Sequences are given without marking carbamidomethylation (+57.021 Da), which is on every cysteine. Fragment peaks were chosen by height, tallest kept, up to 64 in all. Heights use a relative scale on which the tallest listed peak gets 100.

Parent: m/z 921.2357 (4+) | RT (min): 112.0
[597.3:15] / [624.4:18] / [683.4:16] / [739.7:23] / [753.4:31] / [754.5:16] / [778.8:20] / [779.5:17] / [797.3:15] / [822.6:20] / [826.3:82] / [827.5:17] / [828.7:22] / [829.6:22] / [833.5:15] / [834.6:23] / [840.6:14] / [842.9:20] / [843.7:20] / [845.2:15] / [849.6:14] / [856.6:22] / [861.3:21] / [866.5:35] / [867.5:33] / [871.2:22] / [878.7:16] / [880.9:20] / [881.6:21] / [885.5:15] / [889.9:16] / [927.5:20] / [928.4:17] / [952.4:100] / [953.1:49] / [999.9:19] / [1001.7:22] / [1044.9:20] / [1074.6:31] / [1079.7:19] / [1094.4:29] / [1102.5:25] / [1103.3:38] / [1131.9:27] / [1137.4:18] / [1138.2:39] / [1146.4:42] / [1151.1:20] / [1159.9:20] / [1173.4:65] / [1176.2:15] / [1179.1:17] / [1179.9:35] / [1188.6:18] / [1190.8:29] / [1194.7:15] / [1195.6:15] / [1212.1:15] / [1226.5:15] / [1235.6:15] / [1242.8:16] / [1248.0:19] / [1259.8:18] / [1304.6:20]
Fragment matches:
* 624.4 = y5
* 826.3 = y7
* 927.5 = y8
* 1074.6 = y9
* 1188.6 = y10
* 1259.8 = y11
* 952.4 = y17²⁺
* 1001.7 = y18²⁺
* 597.3 = b6
* 753.4 = b8
* 866.5 = b9
* 1194.7 = b12
* 840.6 = b17²⁺
* 1146.4 = b23-H2O²⁺
* 1102.5 = y20²⁺ or b22-H2O²⁺
* 754.5 = b8 isotope
* 827.5 = y7 isotope
Peptide: GVNPTQGVISQLGLIDSVAFKPSIANFTSDYQSVK via the M+1 peak
ID confidence: 65%
Other contenders: GVNPTQGVISQ[+0.9840]LGLIDSVAFKPSIANFTSDYQSVK (10%); GVN[+0.9840]PTQGVISQLGLIDSVAFKPSIANFTSDYQSVK (10%)
Organism: Mesomycoplasma hyopneumoniae
Neutral mass: 3680.914 Da (M+1 peak)

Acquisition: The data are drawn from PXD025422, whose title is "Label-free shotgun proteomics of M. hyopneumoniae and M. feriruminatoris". Species in the dataset: Mesomycoplasma hyopneumoniae 232 and Mycoplasma feriruminatoris. Conditions of this sample: strain: 232; material: cells; medium: Hayflick medium without glucose with 0.5% sodium pyruvate; time: 48 h growth. The digestion used trypsin. Spectra were acquired by CID fragmentation; the instrument was LTQ Orbitrap Velos. MS2 resolution: low (0.5 m/z tolerance).